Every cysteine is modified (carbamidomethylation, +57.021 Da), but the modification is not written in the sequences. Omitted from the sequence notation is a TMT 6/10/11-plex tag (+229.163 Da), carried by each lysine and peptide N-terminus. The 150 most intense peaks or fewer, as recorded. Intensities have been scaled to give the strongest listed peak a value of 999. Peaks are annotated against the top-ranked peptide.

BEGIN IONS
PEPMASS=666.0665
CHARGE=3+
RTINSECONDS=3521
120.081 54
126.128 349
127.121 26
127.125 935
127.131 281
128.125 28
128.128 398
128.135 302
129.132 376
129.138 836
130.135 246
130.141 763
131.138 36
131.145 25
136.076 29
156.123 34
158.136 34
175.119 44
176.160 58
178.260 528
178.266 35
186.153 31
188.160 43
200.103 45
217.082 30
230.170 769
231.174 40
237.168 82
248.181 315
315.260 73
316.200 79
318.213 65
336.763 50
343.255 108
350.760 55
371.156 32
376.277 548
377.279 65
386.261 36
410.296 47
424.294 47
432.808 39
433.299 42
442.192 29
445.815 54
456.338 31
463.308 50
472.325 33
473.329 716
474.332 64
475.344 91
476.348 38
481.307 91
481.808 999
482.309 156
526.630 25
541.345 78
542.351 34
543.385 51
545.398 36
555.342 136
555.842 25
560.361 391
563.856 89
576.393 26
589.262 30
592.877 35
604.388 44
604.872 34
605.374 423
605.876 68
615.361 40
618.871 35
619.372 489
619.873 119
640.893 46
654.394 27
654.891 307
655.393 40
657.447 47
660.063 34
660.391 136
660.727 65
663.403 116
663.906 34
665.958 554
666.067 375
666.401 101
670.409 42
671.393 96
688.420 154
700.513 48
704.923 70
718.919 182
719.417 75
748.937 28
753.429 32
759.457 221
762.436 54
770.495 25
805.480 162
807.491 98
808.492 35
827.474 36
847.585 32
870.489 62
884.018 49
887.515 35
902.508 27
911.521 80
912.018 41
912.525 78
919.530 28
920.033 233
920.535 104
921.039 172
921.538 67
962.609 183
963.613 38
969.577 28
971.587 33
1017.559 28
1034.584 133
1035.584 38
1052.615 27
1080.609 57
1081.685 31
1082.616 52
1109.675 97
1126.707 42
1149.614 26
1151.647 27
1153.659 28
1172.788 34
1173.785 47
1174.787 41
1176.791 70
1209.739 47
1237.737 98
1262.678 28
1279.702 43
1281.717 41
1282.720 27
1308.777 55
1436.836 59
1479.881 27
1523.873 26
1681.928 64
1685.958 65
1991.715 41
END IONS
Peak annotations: 376.28 [y1 +K] | 473.33 [y2 +P] | 237.17 [y2++] | 560.36 [y3 +S] | 688.42 [y4 +Q] | 759.46 [y5 +A] | 887.52 [y6 +Q] | 1034.58 [y7 +F] | 1149.61 [y8 +D] | 827.47 [y10++ +KF] | 343.26 [b1 +L] | 700.51 [b2 +K] | 350.76 [b2++] | 847.59 [b3 +F] | 424.29 [b3++] | 962.61 [b4 +D] | 481.81 [b4++] | 1109.68 [b5 +F] | 555.34 [b5++] | 1237.74 [b6 +Q] | 619.37 [b6++] | 1308.78 [b7 +A] | 654.89 [b7++] | 1436.84 [b8 +Q] | 718.92 [b8++] | 1523.87 [b9 +S] | 762.44 [b9++] | 542.35 [y3-H2O] | 670.41 [y4-H2O] | 671.39 [y4-NH3] | 870.49 [y6-NH3] | 1017.56 [y7-NH3] | 753.43 [b9-H2O++] | 315.26 [a1] | 1081.69 [a5] | 1209.74 [a6] | 660.06 [p-H2O+++] | 660.39 [p-NH3+++] | 666.07 [p+++] | 200.10 [int QA] | 120.08 [immonium F] | 230.17 [intact tag] | 126.13 [reporter ion] | 127.12 [reporter ion] | 127.13 [reporter ion] | 127.13 [reporter ion] | 128.13 [reporter ion] | 128.13 [reporter ion] | 128.14 [reporter ion] | 129.13 [reporter ion] | 129.14 [reporter ion] | 130.14 [reporter ion] | 130.14 [reporter ion] | 131.14 [reporter ion] | 131.15 [reporter ion] | 231.17 [intact tag isotope] | 377.28 [y1 isotope] | 474.33 [y2 isotope] | 482.31 [b4++ isotope] | 555.84 [b5++ isotope] | 619.87 [b6++ isotope] | 655.39 [b7++ isotope] | 660.73 [p-NH3+++ isotope] | 666.40 [p+++ isotope] | 719.42 [b8++ isotope] | 963.61 [b4 isotope] | 1035.58 [y7 isotope]
Leading candidate: LKFDFQAQSPK (very strong)
PTMs: only the fixed ones | Chemical formula: C85[13C]12H153N18[15N]3O23 | Precursor mass error: +0.7 ppm | Share of listed intensity explained: 68% | Backbone bonds with an ion: 10 of 10 | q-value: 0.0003 | Measured neutral mass: 1995.178 Da | Residues whose order the peaks leave open: none

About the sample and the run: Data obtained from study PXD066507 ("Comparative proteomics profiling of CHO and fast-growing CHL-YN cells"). Derived from Cricetulus griseus. Experimental condition: tmt channels: CHO-K1-IgG cells, CHL-YN-IgG cells, lung tissue (triplicates); fraction: 23. Cleavage enzyme: trypsin. Fragmentation by HCD; spectra measured on Orbitrap Fusion Lumos.